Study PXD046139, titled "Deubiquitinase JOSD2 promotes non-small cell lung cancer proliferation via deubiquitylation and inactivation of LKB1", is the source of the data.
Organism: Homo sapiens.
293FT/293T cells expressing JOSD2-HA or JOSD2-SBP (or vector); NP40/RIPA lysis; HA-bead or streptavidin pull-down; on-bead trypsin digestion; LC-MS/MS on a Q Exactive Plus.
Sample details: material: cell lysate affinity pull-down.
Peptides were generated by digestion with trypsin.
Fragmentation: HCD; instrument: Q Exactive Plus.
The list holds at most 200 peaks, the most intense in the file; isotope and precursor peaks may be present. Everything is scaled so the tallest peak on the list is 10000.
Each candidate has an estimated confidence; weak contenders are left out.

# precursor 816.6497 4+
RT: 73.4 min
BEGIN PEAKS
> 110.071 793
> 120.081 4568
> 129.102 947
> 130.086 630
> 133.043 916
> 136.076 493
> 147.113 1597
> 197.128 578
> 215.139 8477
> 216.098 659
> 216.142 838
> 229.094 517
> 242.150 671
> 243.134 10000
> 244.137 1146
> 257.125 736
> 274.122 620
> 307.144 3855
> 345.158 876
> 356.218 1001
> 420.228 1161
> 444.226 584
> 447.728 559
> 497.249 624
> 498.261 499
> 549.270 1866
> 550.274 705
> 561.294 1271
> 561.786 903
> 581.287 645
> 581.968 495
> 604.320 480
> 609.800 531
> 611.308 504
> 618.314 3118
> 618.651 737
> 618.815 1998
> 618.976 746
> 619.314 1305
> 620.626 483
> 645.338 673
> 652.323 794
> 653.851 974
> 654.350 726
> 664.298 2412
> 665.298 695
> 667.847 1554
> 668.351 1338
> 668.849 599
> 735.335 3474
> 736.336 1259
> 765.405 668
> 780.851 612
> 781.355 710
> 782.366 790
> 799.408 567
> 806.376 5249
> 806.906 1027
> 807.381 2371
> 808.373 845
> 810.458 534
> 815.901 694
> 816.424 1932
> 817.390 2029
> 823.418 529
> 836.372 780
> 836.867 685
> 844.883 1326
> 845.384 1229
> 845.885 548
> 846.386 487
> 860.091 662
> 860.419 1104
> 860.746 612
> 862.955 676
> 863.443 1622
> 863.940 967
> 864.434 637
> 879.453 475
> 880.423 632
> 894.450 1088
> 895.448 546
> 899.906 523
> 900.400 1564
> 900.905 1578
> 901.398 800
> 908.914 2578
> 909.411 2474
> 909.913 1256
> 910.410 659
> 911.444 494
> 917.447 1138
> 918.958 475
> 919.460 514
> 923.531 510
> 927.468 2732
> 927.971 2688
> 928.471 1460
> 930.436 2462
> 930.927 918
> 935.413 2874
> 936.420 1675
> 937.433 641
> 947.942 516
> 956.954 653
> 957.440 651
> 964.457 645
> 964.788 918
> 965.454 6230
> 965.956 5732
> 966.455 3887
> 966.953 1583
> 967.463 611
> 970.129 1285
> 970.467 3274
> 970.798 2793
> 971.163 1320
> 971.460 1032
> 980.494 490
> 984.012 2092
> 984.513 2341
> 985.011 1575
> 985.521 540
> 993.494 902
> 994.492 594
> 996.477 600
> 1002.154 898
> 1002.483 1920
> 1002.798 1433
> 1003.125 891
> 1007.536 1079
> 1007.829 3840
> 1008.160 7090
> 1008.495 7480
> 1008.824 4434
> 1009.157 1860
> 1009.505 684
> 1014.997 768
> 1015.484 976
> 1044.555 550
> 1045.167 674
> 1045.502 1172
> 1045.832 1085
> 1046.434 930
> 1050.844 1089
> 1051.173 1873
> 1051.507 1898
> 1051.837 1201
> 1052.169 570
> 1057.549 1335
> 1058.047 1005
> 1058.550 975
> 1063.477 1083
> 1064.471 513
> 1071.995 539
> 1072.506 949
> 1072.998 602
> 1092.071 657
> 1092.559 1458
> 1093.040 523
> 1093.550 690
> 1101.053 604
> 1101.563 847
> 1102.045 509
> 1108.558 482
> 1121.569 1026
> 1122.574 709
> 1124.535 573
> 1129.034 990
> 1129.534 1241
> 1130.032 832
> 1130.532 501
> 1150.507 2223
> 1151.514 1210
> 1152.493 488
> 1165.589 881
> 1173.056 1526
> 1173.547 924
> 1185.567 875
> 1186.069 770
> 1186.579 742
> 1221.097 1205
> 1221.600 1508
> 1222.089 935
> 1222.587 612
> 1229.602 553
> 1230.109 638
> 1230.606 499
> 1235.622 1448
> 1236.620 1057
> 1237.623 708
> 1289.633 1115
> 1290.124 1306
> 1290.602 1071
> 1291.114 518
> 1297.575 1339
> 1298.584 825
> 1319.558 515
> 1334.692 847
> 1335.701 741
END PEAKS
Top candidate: unknown
Precursor neutral mass: 3262.570 Da